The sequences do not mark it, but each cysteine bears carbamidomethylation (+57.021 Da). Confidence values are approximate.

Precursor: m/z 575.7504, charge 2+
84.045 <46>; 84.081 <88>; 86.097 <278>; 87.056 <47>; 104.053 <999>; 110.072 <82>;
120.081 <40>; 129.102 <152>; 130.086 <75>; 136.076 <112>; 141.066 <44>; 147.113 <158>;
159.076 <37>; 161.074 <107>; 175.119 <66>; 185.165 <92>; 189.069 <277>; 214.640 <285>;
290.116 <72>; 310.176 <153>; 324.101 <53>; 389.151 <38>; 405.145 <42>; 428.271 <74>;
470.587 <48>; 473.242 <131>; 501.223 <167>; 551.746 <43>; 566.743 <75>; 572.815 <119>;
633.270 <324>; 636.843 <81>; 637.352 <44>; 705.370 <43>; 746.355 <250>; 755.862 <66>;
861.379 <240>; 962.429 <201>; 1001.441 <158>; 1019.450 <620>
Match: MGTDICYYK, confident, 99%
PTMs: only the fixed ones; Molecular formula: C50H75N11O16S2; Precursor error: +2.4 ppm; Intensity explained: 81%; Bond coverage: 8 of 8; Source protein: Cytosolic carboxypeptidase 1 (AGTPBP1, Q9UPW5); Residues: 800-808; Measured neutral mass: 1149.486 Da; Residues whose order the peaks leave open: none
Peak assignments: 84.081 (imm K-NH3) | 86.097 (imm L/I) | 104.053 (imm M) | 129.102 (y1-H2O) | 130.086 (y1-NH3) | 136.076 (imm Y) | 141.066 (GT-H2O internal) | 147.113 (y1) | 159.076 (GT internal) | 161.074 (a2) | 189.069 (b2) | 290.116 (b3) | 310.176 (y2) | 324.101 (CY internal) | 389.151 (DIC internal) | 405.145 (b4) | 473.242 (y3) | 501.223 (y8-H2O^2) | 566.743 (p-H2O^2) | 633.270 (y4) | 746.355 (y5) | 861.379 (y6) | 962.429 (y7) | 1001.441 (y8-H2O) | 1019.450 (y8)

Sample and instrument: Sample: Homo sapiens. The sample: strain: HEK293T; material: cells. The enzyme used for digestion was trypsin. Fragmentation = HCD.